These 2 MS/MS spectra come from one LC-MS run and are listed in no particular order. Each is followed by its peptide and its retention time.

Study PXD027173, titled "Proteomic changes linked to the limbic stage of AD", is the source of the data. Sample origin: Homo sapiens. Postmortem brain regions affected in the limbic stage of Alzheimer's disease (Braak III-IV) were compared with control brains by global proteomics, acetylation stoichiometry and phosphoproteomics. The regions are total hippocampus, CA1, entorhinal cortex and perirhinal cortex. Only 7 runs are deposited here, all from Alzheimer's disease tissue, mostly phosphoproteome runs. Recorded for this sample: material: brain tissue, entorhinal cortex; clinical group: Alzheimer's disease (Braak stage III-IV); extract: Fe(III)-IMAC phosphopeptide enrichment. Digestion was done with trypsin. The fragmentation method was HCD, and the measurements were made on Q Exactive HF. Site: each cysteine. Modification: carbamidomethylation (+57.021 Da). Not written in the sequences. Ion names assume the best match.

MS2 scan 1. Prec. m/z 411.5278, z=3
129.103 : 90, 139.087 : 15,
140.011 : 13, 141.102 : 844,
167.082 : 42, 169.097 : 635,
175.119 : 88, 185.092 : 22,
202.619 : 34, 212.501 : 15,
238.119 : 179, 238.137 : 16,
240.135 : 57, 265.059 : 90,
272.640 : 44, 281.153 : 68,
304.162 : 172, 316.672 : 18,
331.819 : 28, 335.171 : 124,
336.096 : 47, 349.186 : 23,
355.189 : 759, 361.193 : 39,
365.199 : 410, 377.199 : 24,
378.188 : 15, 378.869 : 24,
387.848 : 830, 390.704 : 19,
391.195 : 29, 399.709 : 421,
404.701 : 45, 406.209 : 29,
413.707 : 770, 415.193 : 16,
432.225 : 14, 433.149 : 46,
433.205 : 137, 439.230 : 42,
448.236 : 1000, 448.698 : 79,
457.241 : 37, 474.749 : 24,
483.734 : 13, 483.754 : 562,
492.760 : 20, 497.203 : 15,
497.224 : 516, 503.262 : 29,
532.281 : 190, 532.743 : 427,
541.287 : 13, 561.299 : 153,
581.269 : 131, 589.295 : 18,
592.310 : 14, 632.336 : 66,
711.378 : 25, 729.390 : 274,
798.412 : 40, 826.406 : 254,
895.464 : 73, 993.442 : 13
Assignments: 448.236 = y8-H3PO4^2, 141.102 = a2, 387.848 = y10^3, 169.097 = b2, 483.754 = y9-H3PO4^2, 497.224 = y8^2, 532.743 = y9^2, 399.709 = y7-H3PO4^2, 365.199 = y6^2, 729.390 = y6, 532.281 = y10-H3PO4^2, 304.162 = y2, 561.299 = y4, 433.205 = y3, 581.269 = y10^2, 265.059 = internal PS(ph), 175.119 = y1, 448.698 = y7^2, 895.464 = y8-H3PO4, 281.153 = y4^2, 632.336 = y5, 240.135 = b3, 336.096 = internal APS(ph), 433.149 = internal PAPS(ph), 272.640 = y4-NH3^2, 798.412 = y7-H3PO4, 406.209 = b5-H3PO4, 503.262 = b6-H3PO4, 331.819 = y8^3, 711.378 = y6-H2O, 378.869 = prec-H3PO4^3, 316.672 = y5^2, 415.193 = y3-H2O, 993.442 = y8
Interpretation: APAPS(ph)PAKEER [99%]
tR = 19.7 min

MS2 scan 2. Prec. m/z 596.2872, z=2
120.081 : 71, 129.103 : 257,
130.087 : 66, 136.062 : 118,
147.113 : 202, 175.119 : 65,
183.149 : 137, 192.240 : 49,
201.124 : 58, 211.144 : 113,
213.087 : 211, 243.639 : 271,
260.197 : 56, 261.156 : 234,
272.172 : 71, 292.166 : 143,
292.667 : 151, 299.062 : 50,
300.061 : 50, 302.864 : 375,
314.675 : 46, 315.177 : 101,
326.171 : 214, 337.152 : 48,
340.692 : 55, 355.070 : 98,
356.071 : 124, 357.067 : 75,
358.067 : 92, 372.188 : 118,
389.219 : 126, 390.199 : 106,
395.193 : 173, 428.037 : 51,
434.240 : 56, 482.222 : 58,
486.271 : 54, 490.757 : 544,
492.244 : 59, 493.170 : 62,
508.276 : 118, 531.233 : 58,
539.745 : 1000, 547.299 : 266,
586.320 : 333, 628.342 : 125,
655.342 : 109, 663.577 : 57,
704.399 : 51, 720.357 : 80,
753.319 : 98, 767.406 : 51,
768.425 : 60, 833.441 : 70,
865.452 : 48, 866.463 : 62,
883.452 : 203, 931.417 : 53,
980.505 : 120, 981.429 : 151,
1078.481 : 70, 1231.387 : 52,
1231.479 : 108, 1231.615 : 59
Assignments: 539.745 = y9^2, 490.757 = y9-H3PO4^2, 586.320 = y5, 547.299 = prec-H3PO4^2, 129.103 = y1-H2O, 261.156 = y2, 326.171 = b3, 213.087 = internal PD, 883.452 = y8-H3PO4, 147.113 = y1, 981.429 = y8, 183.149 = a2, 980.505 = y9-H3PO4, 372.188 = y3-H2O, 508.276 = b5-H3PO4, 211.144 = b2, 655.342 = y6-H3PO4, 390.199 = y3, 753.319 = y6, 833.441 = b8-H3PO4, 1078.481 = y9, 130.087 = y1-NH3, 493.170 = internal PDLS(ph), 768.425 = y7-H3PO4, 531.233 = y9-NH3^2, 931.417 = b8, 704.399 = b7-H3PO4
Interpretation: LPDLS(ph)PVENK [99%]
tR = 86.2 min